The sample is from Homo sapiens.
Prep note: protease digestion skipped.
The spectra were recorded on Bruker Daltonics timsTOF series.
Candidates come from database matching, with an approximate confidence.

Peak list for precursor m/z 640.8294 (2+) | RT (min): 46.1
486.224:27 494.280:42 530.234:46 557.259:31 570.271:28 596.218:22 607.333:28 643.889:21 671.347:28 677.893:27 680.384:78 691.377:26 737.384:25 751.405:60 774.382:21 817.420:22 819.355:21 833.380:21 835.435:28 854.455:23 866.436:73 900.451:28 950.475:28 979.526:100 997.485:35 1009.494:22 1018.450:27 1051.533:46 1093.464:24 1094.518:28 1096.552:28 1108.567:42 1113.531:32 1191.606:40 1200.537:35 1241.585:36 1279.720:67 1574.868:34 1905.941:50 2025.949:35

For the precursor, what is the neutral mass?
1279.644 Da [(m/z − 1.00728) × 2].

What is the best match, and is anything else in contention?
ATELDAWLAKY (prob. 99%)

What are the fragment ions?
494.280: y4, 530.234: b5, 680.384: y5, 751.405: y6, 866.436: y7, 900.451: b8, 979.526: y8, 1108.567: y9, 1191.606: y10-H2O

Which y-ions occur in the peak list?
y4, y5, y6, y7, y8 and y9.

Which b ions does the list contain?
b5 and b8.

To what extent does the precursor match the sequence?
Calculation gives m/z 640.8297, hence an error of -0.5 ppm.